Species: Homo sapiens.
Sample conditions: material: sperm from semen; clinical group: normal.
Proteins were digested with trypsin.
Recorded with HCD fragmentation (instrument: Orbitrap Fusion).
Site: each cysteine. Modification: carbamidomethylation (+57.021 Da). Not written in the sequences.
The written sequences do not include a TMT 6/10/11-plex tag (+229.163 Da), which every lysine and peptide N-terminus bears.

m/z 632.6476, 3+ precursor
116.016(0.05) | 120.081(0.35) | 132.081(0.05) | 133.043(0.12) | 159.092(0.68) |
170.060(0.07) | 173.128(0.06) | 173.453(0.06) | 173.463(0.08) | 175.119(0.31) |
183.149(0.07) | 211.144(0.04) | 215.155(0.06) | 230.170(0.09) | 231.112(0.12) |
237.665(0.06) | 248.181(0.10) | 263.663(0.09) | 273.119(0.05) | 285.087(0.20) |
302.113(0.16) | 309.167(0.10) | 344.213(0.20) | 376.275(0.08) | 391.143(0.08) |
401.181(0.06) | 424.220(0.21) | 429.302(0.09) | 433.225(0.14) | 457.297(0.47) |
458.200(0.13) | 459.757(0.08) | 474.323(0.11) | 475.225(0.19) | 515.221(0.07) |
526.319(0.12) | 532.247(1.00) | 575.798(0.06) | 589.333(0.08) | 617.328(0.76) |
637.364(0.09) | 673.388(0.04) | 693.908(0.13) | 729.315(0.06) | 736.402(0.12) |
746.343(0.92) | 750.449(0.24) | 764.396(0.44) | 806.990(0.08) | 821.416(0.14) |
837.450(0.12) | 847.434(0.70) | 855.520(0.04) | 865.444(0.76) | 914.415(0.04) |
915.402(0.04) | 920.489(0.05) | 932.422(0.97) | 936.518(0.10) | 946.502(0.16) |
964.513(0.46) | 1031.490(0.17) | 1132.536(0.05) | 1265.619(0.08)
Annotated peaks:
120.081 → immonium F
133.043 → immonium C(cam)
159.092 → immonium W
175.119 → y1
230.170 → whole tag
273.119 → y2-NH3
302.113 → internal WD
344.213 → b1
401.181 → y3-NH3
429.302 → a2
457.297 → b2
458.200 → y4-NH3
475.225 → y4
515.221 → y5-NH3
532.247 → y5
589.333 → a3
617.328 → b3
729.315 → y7-NH3
736.402 → a4
746.343 → y7
764.396 → b4
837.450 → a5
847.434 → b5-H2O
865.444 → b5
914.415 → y8-H2O
915.402 → y8-NH3
932.422 → y8
936.518 → a6
946.502 → b6-H2O
964.513 → b6
1031.490 → y9
1132.536 → y10
1265.619 → b8
Candidate peptides:
1. NICFTVWDVGGQDR, 0.99
PTMs: only the fixed ones; Calculated mass: 1894.9199 Da; Mass error: +0.6 ppm; Bond coverage: 11 of 13; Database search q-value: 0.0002; Measured neutral mass: 1894.921 Da; Order not shown by the fragments: G11-D13